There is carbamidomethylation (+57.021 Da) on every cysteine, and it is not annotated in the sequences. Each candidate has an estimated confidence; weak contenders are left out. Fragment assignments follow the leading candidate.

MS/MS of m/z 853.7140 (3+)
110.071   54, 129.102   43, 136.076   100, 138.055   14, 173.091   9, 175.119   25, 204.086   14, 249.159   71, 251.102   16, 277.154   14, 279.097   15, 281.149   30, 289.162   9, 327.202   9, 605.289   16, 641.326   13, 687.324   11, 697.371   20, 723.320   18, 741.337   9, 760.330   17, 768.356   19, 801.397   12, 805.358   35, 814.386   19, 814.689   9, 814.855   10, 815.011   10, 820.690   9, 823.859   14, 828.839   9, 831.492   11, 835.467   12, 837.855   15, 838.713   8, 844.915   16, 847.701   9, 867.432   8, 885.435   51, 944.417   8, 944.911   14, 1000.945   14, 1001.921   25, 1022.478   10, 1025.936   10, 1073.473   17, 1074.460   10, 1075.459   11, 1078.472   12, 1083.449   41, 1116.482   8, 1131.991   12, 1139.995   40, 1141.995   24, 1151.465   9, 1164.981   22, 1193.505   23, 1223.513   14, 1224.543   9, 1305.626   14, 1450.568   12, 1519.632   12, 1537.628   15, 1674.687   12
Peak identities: 281.149 y2 +YV; 687.324 y5 +KYD; 885.435 y7 +PT; 1022.478 y8 +H; 741.337 y12^2; 723.320 y19^3; 1141.995 y20^2 +D; 1223.513 y21^2 +Y; 277.154 b2 +IY; 1078.472 b10; 1193.505 b11 +D; 1537.628 b14 +EQS; 1674.687 b15 +H; 837.855 b15^2; 1000.945 b18^2 +PTK; 1139.995 b20^2 +YD; 867.432 y7-H2O; 1075.459 y19-H2O^2; 1519.632 b14-H2O; 760.330 b14-H2O^2; 828.839 b15-H2O^2; 1073.473 b19-H2O^2; 249.159 a2; 847.701 p-H2O^3; 251.102 internal-YD-CO; 279.097 internal-YD; 327.202 internal-PTK; 605.289 internal-PTKYD; 768.356 internal-PTKYDY; 110.071 H immonium; 136.076 Y immonium
Candidate peptides: {"IYDGGARTEDDEQSHPTKYDYV": "probable"}
Mods: none; Formula: C110H159N29O42; Monoisotopic mass: 2558.1197 Da; Precursor mass error: +0.2 ppm; Protein match: Claudin-18 (Cldn18, P56857); Location: 243-264; Protein's organism: Mus musculus

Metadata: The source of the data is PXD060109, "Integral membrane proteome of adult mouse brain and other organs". Sample from Mus musculus. Conditions of this sample: genotype: wild type; material: lung; extract: integral membrane fraction (carbonate-extracted); time: adult. Enzymatic digestion was performed using trypsin.